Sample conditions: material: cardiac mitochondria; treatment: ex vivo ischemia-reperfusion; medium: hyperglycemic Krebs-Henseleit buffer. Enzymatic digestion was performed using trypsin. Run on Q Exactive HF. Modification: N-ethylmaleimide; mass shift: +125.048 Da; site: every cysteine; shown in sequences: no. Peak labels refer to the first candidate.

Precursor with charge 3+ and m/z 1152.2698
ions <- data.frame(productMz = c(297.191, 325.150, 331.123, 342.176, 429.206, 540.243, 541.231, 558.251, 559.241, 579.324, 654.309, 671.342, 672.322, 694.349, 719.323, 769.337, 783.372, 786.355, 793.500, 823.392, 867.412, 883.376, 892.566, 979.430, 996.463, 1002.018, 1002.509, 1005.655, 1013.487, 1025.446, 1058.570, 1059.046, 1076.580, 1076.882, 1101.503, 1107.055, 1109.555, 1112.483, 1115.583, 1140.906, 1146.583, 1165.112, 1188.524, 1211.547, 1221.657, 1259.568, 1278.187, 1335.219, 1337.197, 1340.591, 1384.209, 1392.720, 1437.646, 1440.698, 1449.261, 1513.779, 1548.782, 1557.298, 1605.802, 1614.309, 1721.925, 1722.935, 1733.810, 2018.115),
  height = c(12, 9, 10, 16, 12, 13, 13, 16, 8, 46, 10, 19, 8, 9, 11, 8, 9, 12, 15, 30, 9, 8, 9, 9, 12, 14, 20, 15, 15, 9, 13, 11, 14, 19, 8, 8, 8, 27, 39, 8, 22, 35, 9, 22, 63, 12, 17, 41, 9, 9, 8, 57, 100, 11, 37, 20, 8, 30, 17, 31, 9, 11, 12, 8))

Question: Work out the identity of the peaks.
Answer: {"579.324": "y4", "694.349": "y5", "823.392": "y6", "1025.446": "y8", "1112.483": "y9", "1211.547": "y10", "1340.591": "y11", "1437.646": "y12", "719.323": "y12++", "783.372": "y13++", "1733.810": "y15", "867.412": "y15++", "1002.018": "y17++", "1058.570": "y18++", "1115.583": "y19++", "1165.112": "y20++", "1221.657": "y21++", "1278.187": "y22++", "1335.219": "y23++", "1392.720": "y24++", "1449.261": "y25++", "1513.779": "y26++", "1557.298": "y27++", "1614.309": "y28++", "342.176": "b3", "429.206": "b4", "558.251": "b5", "671.342": "b6", "786.355": "b7", "1013.487": "b9", "1721.925": "b15", "2018.115": "b18", "1107.055": "y19-NH3++", "1384.209": "y24-NH3++", "1548.782": "y27-NH3++", "1605.802": "y28-NH3++", "325.150": "b3-NH3", "540.243": "b5-H2O", "541.231": "b5-NH3", "654.309": "b6-NH3", "769.337": "b7-NH3", "883.376": "b8-NH3", "996.463": "b9-NH3", "1109.555": "b10-NH3", "1146.583": "p-NH3+++", "297.191": "internal-PAK", "331.123": "internal-NSE", "1722.935": "b15 iso1"}

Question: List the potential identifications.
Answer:
#1 NLNSEIDNILVNLRLPAKPEVSSDEDIQYR	99%

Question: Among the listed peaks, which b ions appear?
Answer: b3, b4, b5, b6, b7, b9, b15 and b18.

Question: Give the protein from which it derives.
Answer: Trifunctional enzyme subunit alpha, mitochondrial (Hadha, Q64428), residues 647 to 676.

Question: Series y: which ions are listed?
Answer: y4, y5, y6, y8, y9, y10, y11, y12, y13, y15, y17, y18, y19, y20, y21, y22, y23, y24, y25, y26, y27 and y28.